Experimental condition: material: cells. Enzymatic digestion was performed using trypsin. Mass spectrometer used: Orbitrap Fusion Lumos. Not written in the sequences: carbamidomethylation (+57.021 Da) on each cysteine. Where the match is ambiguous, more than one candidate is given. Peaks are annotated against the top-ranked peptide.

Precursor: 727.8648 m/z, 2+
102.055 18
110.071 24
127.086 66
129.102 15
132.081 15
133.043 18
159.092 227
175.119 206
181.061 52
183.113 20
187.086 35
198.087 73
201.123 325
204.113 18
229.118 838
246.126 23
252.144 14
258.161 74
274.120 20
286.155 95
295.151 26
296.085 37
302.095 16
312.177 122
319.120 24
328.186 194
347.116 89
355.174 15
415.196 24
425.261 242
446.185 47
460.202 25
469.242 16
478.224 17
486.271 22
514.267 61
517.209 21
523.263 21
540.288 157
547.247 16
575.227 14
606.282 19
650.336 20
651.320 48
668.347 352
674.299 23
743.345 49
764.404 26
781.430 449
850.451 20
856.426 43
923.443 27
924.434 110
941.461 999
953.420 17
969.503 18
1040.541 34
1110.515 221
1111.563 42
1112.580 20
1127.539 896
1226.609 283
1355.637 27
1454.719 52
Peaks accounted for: {"immonium E": 102.055, "immonium H": 110.071, "immonium C(cam)": 133.043, "immonium W": 159.092, "y1": 175.119, "a2": 201.123, "b2": 229.118, "internal-CI-28": 246.126, "internal-VW-28": 258.161, "internal-CI": 274.120, "internal-VW": 286.155, "y2-17": 295.151, "y2": 312.177, "internal-WC-28": 319.120, "b3": 328.186, "internal-WC": 347.116, "internal-EVW": 415.196, "y3": 425.261, "internal-VWC": 446.185, "internal-WCI": 460.202, "a4": 486.271, "b4": 514.267, "internal-CIQD": 517.209, "y4-17": 523.263, "y4": 540.288, "internal-EVWC": 575.227, "y5-18": 650.336, "y5-17": 651.320, "y5": 668.347, "b5": 674.299, "y6-17": 764.404, "y6": 781.430, "y7-18": 923.443, "y7-17": 924.434, "y7": 941.461, "y8-17": 1110.515, "y8": 1127.539, "y9": 1226.609, "precursor": 1454.719}
First choice: VEVWCIQDLHR, confident
Modifications: only the fixed ones
Monoisotopic mass: 1453.7136 Da
Share of listed intensity explained: 90%
Cleavages seen: 9 of 10
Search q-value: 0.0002
Measured neutral mass: 1453.715 Da
Residues the ladder does not order: V1-E2